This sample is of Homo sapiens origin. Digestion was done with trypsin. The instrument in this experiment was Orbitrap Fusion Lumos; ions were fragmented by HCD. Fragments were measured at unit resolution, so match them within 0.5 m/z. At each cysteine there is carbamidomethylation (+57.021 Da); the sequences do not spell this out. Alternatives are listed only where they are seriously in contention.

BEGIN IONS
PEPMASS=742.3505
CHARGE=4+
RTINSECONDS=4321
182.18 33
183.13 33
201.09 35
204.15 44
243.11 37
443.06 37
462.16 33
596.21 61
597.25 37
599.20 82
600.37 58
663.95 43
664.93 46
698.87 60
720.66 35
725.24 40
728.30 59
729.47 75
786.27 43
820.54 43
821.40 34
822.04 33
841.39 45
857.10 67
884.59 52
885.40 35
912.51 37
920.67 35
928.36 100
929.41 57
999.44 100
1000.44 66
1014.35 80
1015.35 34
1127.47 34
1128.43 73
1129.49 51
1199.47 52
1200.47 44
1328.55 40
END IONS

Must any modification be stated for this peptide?
No modifications to list.

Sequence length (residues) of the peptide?
The peptide has 26 residues.

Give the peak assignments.
204.15: y2 +GK | 462.16: y4 +EE | 599.20: y5 +H | 728.30: y6 +E | 841.39: y7 +L | 928.36: y8 +S | 999.44: y9 +A | 1128.43: y10 +E | 1199.47: y11 +A | 1328.55: y12 +E | 664.93: y12++ | 729.47: y13++ +E | 786.27: y14++ +L | 698.87: b12++ | 884.59: b15++ +LEE | 929.41: y8 M+1 | 1129.49: y10 M+1 | 1200.47: y11 M+1

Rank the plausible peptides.
- QLDHEKSELQTSLEEAEASLEHEEGK | 0.99

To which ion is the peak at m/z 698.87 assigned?
Peak m/z 698.87 -> b12++: the first 12 residues (QLDHEKSELQTS), charge 2+.